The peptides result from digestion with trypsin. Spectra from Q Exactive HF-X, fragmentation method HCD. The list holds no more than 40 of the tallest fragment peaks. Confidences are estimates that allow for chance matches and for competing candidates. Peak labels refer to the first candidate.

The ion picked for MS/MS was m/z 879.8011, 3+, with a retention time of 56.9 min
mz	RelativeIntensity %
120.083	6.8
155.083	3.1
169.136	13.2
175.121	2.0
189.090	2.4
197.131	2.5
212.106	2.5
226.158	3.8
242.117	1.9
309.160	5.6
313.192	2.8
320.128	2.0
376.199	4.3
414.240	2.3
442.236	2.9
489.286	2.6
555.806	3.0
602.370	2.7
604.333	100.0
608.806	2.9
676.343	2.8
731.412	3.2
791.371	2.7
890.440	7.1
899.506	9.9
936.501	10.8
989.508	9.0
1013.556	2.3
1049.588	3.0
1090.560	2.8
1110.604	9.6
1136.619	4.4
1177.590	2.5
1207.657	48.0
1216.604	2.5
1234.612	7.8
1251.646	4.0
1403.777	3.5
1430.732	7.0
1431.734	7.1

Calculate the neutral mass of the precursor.
Multiplying (m/z − 1.00728) by 3 gives a neutral mass of 2636.381 Da.

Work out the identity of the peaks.
y1 at 175.121, y4 at 376.199, y5 at 489.286, y6 at 602.370, y7 at 731.412, y9 at 899.506, y10 at 1013.556, y11 at 1110.604, y11²⁺ at 555.806, y12 at 1207.657, y12²⁺ at 604.333, y14 at 1403.777, b2 at 189.090, b3 at 320.128, b6 at 676.343, b7 at 791.371, b8 at 890.440, b9 at 989.508, b10 at 1090.560, b11 at 1177.590, b12 at 1234.612, b14 at 1430.732, b12-H2O at 1216.604, b12-H2O²⁺ at 608.806, GP internal at 155.083, PV-CO internal at 169.136, PV internal at 197.131, PN internal at 212.106, SGP internal at 242.117, PPN internal at 309.160, b14 isotope at 1431.734

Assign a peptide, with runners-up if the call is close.
1. TSMDKLDVVTSGPVPPNPAELLGSGR, 99%
Probable second peptide in the scan: DGFWDSLGSQAAYIAR (2+), giving y9 at 936.501, y10 at 1049.588, y11 at 1136.619, y12 at 1251.646